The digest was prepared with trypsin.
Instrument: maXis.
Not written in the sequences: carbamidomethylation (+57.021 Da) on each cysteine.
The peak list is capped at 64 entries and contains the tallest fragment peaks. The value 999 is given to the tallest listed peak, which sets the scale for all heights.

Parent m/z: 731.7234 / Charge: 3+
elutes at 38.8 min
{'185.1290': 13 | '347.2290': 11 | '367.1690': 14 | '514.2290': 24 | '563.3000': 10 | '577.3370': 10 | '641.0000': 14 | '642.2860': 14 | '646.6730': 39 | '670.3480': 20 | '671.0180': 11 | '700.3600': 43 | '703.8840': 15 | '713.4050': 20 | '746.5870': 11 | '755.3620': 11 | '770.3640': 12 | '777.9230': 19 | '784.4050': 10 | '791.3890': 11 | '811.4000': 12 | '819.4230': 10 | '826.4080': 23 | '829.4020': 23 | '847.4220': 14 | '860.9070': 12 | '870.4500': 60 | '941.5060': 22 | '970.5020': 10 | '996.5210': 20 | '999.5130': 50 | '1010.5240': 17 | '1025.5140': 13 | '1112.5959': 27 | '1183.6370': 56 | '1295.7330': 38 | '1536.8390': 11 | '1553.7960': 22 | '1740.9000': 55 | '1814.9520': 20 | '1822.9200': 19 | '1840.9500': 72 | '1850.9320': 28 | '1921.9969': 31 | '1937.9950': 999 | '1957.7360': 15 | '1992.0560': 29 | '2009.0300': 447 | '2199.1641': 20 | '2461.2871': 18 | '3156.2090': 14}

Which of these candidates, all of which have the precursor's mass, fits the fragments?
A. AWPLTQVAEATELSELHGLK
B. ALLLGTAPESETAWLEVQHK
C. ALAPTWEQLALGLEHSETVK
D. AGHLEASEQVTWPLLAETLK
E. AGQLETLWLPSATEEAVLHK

C. Matched b and y ions: 1 for A, 5 for B, 14 for C, 1 for D and 0 for E.

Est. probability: 99%
Labelled peaks: 347.2290 (y3); 563.3000 (y5); 700.3600 (y6); 829.4020 (y7); 999.5130 (y9); 1112.5959 (y10); 1183.6370 (y11); 1553.7960 (y14); 870.4500 (y15++); 1840.9500 (y16); 1937.9950 (y17); 646.6730 (y17+++); 2009.0300 (y18); 670.3480 (y18+++); 185.1290 (b2); 1010.5240 (b9); 811.4000 (y7-H2O); 703.8840 (y13-H2O++); 1822.9200 (y16-H2O); 996.5210 (y18-NH3++); 514.2290 (internal-PTWE); 642.2860 (internal-PTWEQ)